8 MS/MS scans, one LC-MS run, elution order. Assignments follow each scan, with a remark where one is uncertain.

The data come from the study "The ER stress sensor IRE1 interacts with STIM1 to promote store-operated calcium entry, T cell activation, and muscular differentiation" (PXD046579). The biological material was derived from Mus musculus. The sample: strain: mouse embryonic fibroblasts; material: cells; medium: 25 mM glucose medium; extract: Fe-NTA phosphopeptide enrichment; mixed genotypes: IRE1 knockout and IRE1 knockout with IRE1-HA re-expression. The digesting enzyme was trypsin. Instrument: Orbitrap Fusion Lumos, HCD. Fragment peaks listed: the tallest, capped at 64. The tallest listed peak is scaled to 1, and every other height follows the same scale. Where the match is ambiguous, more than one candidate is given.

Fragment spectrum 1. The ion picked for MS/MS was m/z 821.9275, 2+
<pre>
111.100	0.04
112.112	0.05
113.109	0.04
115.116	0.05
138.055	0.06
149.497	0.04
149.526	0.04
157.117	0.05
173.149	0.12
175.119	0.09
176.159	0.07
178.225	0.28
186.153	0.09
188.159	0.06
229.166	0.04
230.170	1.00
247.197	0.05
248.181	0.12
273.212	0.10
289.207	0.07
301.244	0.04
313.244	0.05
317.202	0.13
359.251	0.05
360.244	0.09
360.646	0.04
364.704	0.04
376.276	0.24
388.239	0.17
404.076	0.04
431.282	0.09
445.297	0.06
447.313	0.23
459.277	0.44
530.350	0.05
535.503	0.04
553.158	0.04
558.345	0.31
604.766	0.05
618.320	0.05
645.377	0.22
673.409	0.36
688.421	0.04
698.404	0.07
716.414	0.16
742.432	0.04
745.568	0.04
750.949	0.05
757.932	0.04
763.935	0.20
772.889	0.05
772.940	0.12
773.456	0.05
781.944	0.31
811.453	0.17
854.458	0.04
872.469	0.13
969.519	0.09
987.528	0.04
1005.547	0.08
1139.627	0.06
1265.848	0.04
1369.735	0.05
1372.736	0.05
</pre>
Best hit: (+229.16)-SAAVSASS(+79.97)PEAK(+229.16)
Assignment confidence: probable
Not ruled out: (+229.16)-SAAVSAS(+79.97)SPEAK(+229.16) (outside chance)
Species: Mus musculus
What each peak is (first sequence): 230.170 = whole tag; 289.207 = a1; 317.202 = b1; 359.251 = y1-NH3; 360.244 = a2; 376.276 = y1; 388.239 = b2; 431.282 = a3; 447.313 = y2; 459.277 = b3; 530.350 = a4; 558.345 = b4; 645.377 = b5; 673.409 = y4; 688.421 = a6; 698.404 = b6-H2O; 716.414 = b6; 742.432 = y5-H3PO4; 772.940 = prec-H3PO4++; 872.469 = b8-H3PO4; 969.519 = b9-H3PO4; 987.528 = y8-H3PO4

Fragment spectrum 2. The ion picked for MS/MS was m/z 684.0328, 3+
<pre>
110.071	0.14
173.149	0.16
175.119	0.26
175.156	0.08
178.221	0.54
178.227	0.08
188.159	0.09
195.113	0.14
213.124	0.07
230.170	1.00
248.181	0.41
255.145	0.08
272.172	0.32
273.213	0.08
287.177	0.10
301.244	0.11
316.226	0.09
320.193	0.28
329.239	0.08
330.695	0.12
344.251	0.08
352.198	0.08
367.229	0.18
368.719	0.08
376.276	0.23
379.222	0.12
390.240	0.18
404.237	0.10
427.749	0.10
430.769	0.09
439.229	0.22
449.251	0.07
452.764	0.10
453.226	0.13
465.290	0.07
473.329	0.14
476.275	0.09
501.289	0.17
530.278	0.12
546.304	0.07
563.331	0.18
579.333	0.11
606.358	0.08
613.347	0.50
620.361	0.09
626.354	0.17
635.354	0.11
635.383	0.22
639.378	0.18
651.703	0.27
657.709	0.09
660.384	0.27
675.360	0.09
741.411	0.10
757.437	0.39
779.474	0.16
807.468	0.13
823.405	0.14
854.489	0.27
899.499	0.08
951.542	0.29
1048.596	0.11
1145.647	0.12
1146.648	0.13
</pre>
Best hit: (+229.16)-RSPS(+79.97)PAPPPPPPPPPPR
Assignment confidence: favoured
Not ruled out: (+229.16)-RS(+79.97)PSPAPPPPPPPPPPR (outside chance)
Species: Mus musculus
What each peak is (first sequence): 175.119 = y1; 230.170 = whole tag; 255.145 = y2-NH3; 272.172 = y2; 320.193 = b4-H3PO4++; 330.695 = y6++; 352.198 = y3-NH3; 368.719 = b5-H3PO4++; 379.222 = y7++; 404.237 = b6-H3PO4++; 427.749 = y8++; 449.251 = y4-NH3; 452.764 = b7-H3PO4++; 453.226 = b6++; 476.275 = y9++; 501.289 = b8-H3PO4++; 546.304 = y5-NH3; 563.331 = y5; 639.378 = b4-H3PO4; 660.384 = y6; 757.437 = y7; 807.468 = b6-H3PO4; 854.489 = y8; 951.542 = y9; 1048.596 = y10; 1145.647 = y11; 1146.648 = y11 13C

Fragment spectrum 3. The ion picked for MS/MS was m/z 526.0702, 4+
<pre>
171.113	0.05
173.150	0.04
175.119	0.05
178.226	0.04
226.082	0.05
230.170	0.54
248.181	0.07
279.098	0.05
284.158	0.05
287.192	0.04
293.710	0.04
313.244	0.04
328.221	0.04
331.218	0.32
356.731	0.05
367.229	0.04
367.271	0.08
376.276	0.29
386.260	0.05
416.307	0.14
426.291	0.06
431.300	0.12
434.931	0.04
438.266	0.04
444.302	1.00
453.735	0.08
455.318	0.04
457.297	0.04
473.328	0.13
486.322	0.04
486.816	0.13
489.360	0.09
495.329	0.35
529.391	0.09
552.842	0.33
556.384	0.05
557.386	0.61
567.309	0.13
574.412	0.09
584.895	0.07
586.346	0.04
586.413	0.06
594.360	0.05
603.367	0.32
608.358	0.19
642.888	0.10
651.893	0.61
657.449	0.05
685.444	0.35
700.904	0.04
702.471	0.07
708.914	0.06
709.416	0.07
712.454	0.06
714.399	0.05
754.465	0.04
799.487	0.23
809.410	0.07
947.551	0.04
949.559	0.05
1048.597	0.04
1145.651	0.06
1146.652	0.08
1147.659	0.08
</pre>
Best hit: (+229.16)-TIIQNPTDQQK(+229.16)K(+229.16)
Assignment confidence: secure
Species: Mus musculus
What each peak is: 230.170 = whole tag; 331.218 = b1; 367.271 = y2++; 376.276 = y1; 416.307 = a2; 426.291 = b2-H2O; 431.300 = y3++; 434.931 = y7+++; 444.302 = b2; 486.322 = QK(+229.16) internal; 486.816 = y4-NH3++; 495.329 = y4++; 529.391 = a3; 552.842 = y5++; 557.386 = b3; 594.360 = y6-H2O++; 603.367 = y6++; 642.888 = y7-H2O++; 651.893 = y7++; 657.449 = a4; 685.444 = b4; 708.914 = y8++; 709.416 = y8++ 13C; 799.487 = b5

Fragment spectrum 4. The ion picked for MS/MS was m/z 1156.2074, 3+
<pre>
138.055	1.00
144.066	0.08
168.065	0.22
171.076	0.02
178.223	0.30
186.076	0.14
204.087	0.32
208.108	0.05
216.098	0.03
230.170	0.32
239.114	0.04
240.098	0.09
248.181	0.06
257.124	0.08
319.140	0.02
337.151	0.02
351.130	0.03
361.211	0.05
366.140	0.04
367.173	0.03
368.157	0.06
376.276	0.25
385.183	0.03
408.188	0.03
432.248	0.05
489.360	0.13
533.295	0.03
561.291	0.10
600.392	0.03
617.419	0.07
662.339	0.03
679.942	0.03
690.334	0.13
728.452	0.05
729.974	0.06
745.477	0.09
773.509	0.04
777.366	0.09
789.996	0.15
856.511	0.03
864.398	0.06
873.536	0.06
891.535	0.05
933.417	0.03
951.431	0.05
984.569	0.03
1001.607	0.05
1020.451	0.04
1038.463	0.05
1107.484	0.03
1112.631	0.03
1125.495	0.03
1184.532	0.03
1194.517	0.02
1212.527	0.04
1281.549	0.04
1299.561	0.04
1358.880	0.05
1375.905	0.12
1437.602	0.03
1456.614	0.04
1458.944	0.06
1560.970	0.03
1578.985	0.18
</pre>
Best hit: (+229.16)-MAEESSSSSSSSS(+79.97)PTAATSQQQQQQQLK(+229.16)
Assignment confidence: uncertain
Not ruled out: (+229.16)-MAEESSSSSSSSSPTAATS(+79.97)QQQQQQQLK(+229.16) (outside chance); (+229.16)-MAEESSSSSSSS(+79.97)SPTAATSQQQQQQQLK(+229.16) (outside chance); (+229.16)-MAEESSSSSSSSSPTAAT(+79.97)SQQQQQQQLK(+229.16) (outside chance)
Species: Mus musculus
What each peak is (first sequence): 230.170 = whole tag; 361.211 = b1; 376.276 = y1; 385.183 = QQQ internal; 432.248 = b2; 489.360 = y2; 533.295 = a3; 561.291 = b3; 600.392 = y3-NH3; 617.419 = y3; 662.339 = a4; 690.334 = b4; 728.452 = y4-NH3; 745.477 = y4; 777.366 = b5; 856.511 = y5-NH3; 864.398 = b6; 873.536 = y5; 933.417 = b7-H2O; 951.431 = b7; 984.569 = y6-NH3; 1020.451 = b8-H2O; 1038.463 = b8; 1107.484 = b9-H2O; 1112.631 = y7-NH3; 1125.495 = b9; 1184.532 = a10; 1194.517 = b10-H2O; 1212.527 = b10; 1281.549 = b11-H2O; 1299.561 = b11

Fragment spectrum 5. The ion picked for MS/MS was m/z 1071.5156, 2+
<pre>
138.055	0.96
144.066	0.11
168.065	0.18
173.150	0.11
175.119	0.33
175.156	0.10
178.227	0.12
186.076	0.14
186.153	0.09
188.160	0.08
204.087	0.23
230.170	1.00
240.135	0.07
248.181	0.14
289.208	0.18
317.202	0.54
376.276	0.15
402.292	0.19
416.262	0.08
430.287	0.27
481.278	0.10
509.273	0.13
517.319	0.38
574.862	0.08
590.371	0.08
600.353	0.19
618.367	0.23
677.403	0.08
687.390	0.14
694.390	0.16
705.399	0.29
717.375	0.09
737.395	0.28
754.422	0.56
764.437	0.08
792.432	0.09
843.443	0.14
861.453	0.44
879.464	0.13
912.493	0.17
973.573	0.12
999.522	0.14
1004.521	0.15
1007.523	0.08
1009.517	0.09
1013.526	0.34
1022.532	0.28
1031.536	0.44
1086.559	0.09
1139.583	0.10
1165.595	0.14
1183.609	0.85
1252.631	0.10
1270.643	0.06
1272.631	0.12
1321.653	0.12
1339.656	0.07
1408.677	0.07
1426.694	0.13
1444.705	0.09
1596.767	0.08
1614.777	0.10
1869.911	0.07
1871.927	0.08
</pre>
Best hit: (+229.16)-SLSTSSS(+79.97)PSSGTPGPSGLAR
Assignment confidence: probable
Species: Mus musculus
What each peak is: 175.119 = y1; 230.170 = whole tag; 289.208 = a1; 317.202 = b1; 402.292 = a2; 416.262 = y4; 430.287 = b2; 509.273 = PGPSGL internal; 517.319 = b3; 590.371 = a4; 600.353 = y6; 618.367 = b4; 677.403 = a5; 687.390 = b5-H2O; 705.399 = b5; 737.395 = y8-NH3; 754.422 = y8; 764.437 = a6; 792.432 = b6; 861.453 = b7-H3PO4; 912.493 = y10; 999.522 = y11; 1022.532 = prec-H3PO4++; 1086.559 = y12; 1165.595 = y13-H2O; 1183.609 = y13; 1252.631 = y14-H3PO4; 1339.656 = y15-H3PO4; 1426.694 = y16-H3PO4; 1444.705 = b14-H3PO4; 1614.777 = y18-H3PO4

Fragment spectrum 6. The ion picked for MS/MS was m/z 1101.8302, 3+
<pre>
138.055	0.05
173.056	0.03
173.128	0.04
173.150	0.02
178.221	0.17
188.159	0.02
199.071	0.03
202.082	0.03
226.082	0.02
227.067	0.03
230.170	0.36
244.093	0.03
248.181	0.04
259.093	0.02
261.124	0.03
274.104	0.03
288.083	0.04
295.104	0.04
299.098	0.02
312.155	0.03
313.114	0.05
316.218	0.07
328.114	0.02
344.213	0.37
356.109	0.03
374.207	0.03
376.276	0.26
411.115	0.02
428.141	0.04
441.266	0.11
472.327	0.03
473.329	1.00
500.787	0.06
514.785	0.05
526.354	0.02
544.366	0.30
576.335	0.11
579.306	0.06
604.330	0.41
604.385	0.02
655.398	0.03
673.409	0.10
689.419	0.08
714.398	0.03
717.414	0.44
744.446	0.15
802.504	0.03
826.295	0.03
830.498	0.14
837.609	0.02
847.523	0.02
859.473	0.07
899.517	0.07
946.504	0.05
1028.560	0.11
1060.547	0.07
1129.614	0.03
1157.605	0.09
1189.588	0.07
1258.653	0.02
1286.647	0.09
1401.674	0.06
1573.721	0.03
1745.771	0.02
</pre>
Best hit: (+229.16)-NPYLLS(+79.97)EEEDGDGDASIENSDAEAPK(+229.16)
Assignment confidence: secure
Species: Mus musculus
What each peak is: 173.056 = DG internal; 202.082 = NS internal; 226.082 = EN-H2O internal; 230.170 = whole tag; 244.093 = EN internal; 259.093 = EE internal; 261.124 = PY internal; 274.104 = DAS internal; 288.083 = DGD internal; 316.218 = a1; 344.213 = b1; 374.207 = PYL internal; 376.276 = y1; 441.266 = b2; 473.329 = y2; 526.354 = y3-H2O; 544.366 = y3; 576.335 = a3; 604.330 = b3; 655.398 = y4-H2O; 673.409 = y4; 689.419 = a4; 717.414 = b4; 744.446 = y5; 802.504 = a5; 830.498 = b5; 859.473 = y6; 899.517 = b6-H3PO4; 946.504 = y7; 1028.560 = b7-H3PO4; 1060.547 = y8; 1157.605 = b8-H3PO4; 1189.588 = y9; 1286.647 = b9-H3PO4; 1401.674 = b10-H3PO4; 1573.721 = b12-H3PO4; 1745.771 = b14-H3PO4

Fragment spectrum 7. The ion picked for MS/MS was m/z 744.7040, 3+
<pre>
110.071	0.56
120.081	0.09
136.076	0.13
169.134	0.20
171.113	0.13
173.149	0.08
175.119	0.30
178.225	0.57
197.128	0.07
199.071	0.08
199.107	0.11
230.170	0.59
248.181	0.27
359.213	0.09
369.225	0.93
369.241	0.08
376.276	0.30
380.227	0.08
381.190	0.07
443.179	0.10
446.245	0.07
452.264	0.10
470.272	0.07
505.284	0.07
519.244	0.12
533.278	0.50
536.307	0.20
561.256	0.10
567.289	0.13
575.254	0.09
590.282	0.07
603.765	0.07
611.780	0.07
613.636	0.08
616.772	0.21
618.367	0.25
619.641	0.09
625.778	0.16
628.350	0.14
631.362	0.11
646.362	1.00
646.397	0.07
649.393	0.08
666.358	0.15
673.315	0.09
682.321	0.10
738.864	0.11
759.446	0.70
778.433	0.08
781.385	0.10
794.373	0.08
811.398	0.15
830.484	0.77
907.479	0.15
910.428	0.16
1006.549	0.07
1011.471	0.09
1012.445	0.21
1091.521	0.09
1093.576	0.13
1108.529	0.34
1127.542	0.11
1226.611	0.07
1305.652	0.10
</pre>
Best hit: (+229.16)-ESSIIAPVPTEDVDT(+79.97)PPR
Assignment confidence: secure
Species: Mus musculus
What each peak is: 169.134 = PV-CO internal; 171.113 = PT-CO internal; 175.119 = y1; 197.128 = PV internal; 199.107 = PT internal; 230.170 = whole tag; 359.213 = b1; 369.225 = y3; 443.179 = PTED internal; 446.245 = b2; 452.264 = y4-H3PO4; 505.284 = a3; 533.278 = b3; 567.289 = y5-H3PO4; 618.367 = a4; 628.350 = b4-H2O; 646.362 = b4; 666.358 = y6-H3PO4; 759.446 = b5; 781.385 = y7-H3PO4; 830.484 = b6; 910.428 = y8-H3PO4; 1011.471 = y9-H3PO4; 1108.529 = y10-H3PO4

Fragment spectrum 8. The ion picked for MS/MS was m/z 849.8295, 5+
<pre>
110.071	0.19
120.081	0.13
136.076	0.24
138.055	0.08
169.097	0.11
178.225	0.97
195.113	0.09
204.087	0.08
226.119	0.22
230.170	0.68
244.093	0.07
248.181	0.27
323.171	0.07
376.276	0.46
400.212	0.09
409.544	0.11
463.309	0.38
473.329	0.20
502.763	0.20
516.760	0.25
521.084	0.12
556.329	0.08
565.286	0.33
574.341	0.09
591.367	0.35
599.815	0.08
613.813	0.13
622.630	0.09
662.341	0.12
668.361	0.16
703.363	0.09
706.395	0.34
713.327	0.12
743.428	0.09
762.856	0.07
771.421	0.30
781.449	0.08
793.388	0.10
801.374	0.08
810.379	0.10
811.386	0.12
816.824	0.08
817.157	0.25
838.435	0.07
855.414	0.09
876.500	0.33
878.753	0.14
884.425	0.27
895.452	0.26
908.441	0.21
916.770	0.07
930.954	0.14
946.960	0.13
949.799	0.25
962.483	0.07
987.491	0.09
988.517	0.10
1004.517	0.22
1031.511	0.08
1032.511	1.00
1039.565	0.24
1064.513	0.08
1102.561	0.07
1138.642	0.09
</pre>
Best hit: (+229.16)-YGPQYGHPPPPPPPPDYGPHADSPVLM(+15.99)VYGLDQSK(+229.16)
Assignment confidence: secure
Species: Mus musculus
What each peak is: 110.071 = imm H; 136.076 = imm Y; 195.113 = PP internal; 226.119 = PQ internal; 230.170 = whole tag; 244.093 = DQ internal; 376.276 = y1; 463.309 = y2; 516.760 = b7++; 565.286 = b8++; 574.341 = y3-NH3; 591.367 = y3; 613.813 = b9++; 662.341 = b10++; 706.395 = y4; 793.388 = b20+++; 838.435 = b5; 855.414 = b22+++; 876.500 = y6; 884.425 = b23+++; 895.452 = b6; 916.770 = b24+++; 949.799 = b25+++; 962.483 = b16++; 987.491 = b26+++; 1004.517 = a7; 1032.511 = b7; 1039.565 = y7; 1138.642 = y8